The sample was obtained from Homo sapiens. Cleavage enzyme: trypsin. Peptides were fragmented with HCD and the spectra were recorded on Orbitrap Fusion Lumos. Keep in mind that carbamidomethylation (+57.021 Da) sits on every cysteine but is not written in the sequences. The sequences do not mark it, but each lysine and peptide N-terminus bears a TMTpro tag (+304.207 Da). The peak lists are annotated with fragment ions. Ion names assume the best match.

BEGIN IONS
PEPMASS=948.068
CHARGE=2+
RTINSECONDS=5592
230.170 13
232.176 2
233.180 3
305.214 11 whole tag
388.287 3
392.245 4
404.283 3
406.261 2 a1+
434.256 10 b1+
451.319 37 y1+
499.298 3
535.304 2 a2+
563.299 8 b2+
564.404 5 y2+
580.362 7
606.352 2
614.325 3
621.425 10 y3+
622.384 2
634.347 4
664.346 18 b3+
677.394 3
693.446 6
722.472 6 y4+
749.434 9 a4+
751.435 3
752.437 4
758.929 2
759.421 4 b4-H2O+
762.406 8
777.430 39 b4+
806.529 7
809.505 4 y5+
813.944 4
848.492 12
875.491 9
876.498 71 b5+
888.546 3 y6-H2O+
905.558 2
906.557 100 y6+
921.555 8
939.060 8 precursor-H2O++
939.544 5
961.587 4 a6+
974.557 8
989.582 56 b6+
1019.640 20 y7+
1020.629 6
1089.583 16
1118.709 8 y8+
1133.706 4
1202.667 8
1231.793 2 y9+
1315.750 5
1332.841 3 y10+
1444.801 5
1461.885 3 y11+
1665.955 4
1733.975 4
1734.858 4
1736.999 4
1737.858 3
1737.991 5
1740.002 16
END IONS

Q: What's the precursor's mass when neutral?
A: 1894.121 Da, which is the difference m/z − 1.00728 multiplied by 2.

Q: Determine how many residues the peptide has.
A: It has 12 residues.

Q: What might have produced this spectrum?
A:
1) EETLVIPSTGIK (0.99)

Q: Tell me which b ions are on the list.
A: b1, b2, b3, b4, b5 and b6.

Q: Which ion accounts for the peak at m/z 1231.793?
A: m/z: 1231.793 | Ion: y9+ | Description: the last 9 residues (LVIPSTGIK), charge 1+

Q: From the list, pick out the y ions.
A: y1, y2, y3, y4, y5, y6, y7, y8, y9, y10 and y11.